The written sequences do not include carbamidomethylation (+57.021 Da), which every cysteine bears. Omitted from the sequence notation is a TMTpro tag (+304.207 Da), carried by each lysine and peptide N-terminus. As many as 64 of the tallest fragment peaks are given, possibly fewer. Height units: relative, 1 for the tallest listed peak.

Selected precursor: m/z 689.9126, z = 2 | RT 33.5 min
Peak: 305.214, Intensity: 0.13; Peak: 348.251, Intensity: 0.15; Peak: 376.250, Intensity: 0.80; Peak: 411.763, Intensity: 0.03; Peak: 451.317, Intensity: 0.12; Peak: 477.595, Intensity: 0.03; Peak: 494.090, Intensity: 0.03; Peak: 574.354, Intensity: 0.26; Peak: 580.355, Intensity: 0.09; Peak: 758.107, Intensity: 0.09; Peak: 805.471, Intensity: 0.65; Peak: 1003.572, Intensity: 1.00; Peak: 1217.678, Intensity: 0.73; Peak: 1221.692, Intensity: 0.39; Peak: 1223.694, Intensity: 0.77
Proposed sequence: APTPQEK, probability 90%
Modified residues: only the fixed ones
Mass error: -0.5 ppm
Bond coverage: 4 of 6
Source protein: General transcription factor IIF subunit 1 (GTF2F1, P35269)
Location: 329-335
Precursor neutral mass: 1377.811 Da
Residues whose order the peaks leave open: P2-T3, P4-Q5
Peaks accounted for:
| m/z | ion |
|---|---|
| 305.214 | intact tag |
| 348.251 | a1 |
| 376.250 | b1 |
| 451.317 | y1 |
| 574.354 | b3 |
| 580.355 | y2 |
| 805.471 | y4 |
| 1003.572 | y6 |

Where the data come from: Derived from Homo sapiens. Sample details: run type: fraction series; extract: whole proteome (no phospho-enrichment); tmt channels: vehicle (DMSO) or ALK inhibitor (AL1), monoculture or coculture with fibroblasts, 4 replicates each; fraction: 13. Enzyme used for proteolysis: trypsin. The mass spectrometer used for acquisition was Q Exactive.